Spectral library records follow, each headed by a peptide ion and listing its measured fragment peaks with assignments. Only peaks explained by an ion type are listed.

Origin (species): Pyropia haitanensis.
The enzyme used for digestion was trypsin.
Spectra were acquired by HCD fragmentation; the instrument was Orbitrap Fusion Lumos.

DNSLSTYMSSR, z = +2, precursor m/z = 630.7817
136.075/349 imm Y; 175.118/147 y1; 202.080/65 a2; 230.078/319 b2; 299.099/270 b3-H2O
317.109/154 b3; 480.220/128 y4; 643.293/214 y5; 744.337/236 y6; 831.373/999 y7
944.445/255 y8; 1031.493/304 y9
Estimated confidence: secure, 99%